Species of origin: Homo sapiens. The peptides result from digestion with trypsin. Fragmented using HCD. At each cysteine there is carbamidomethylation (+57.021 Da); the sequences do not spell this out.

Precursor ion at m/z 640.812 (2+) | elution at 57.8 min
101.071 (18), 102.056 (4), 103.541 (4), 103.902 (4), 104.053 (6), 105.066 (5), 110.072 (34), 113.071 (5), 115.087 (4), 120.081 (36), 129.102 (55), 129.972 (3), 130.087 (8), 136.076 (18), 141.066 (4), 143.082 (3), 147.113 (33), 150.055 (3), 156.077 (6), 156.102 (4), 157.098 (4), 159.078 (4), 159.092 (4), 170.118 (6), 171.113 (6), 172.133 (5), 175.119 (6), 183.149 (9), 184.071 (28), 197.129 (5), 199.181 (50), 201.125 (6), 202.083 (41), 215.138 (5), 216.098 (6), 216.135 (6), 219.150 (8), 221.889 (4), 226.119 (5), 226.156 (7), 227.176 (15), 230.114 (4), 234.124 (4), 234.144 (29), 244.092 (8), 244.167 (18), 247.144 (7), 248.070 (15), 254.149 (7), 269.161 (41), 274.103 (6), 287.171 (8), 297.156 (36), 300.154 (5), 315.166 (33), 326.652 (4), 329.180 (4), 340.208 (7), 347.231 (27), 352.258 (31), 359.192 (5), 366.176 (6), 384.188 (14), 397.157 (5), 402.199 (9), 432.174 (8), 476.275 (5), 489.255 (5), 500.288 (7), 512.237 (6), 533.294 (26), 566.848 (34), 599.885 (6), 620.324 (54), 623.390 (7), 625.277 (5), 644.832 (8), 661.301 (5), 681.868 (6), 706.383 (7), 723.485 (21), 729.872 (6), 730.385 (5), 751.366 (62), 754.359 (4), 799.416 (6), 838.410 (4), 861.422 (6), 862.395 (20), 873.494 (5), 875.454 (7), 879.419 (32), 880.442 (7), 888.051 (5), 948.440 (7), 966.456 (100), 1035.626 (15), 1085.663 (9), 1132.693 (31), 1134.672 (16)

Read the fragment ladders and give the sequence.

A neutral mass of 1279.609 Da follows from the precursor at m/z 640.812 with charge 2+.

From the C-terminus, the y series, with water plus one proton (19.018) as its origin:
y1 147.113: +128.095 = K
y2 234.144: +87.031 = S
y3 347.231: +113.087 = L/I
y4 476.275: +129.044 = E
y5 533.294: +57.019 = G
y6 620.324: +87.030 = S
y7 751.366: +131.042 = M
y8 879.419: +128.053 = Q
y9 966.456: +87.037 = S
Spacing between the final y ion and MH+: 314.16 = tentatively K + W, order unknown

b series (read from the N-terminus; start 1.007, a proton):
b2 202.083: +201.076 = tentatively N + S, order unknown
b3 315.166: +113.083 = L/I
b4 402.199: +87.033 = S
b6 661.301: +259.102 = tentatively C(+57.02) + V, or M + Q, order unknown

Partial sequence: <gap 201.076>LSQMSGELSK. L is written for L/I.

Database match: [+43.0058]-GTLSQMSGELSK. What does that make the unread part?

- [+43.0058]-GT: calculated 201.075, observed 201.076
The whole peptide comes to 1279.608 Da, against 1279.609 measured.

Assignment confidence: 99%
Fragment ions: 101.071 = immonium Q; 102.056 = immonium E; 104.053 = immonium M; 129.102 = y1-18; 130.087 = y1-17; 147.113 = y1; 184.071 = b2-18; 197.129 = TL-18 internal; 201.125 = LS internal; 202.083 = b2; 215.138 = TL internal; 216.098 = SQ internal; 216.135 = y2-18; 234.144 = y2; 274.103 = SGE internal; 287.171 = a3; 297.156 = b3-18; 300.154 = GEL internal; 315.166 = b3; 329.180 = LSQ internal; 347.231 = y3; 384.188 = b4-18; 402.199 = b4; 476.275 = y4; 533.294 = y5; 620.324 = y6; 661.301 = b6; 751.366 = y7; 861.422 = y8-18; 862.395 = y8-17; 879.419 = y8; 948.440 = y9-18; 966.456 = y9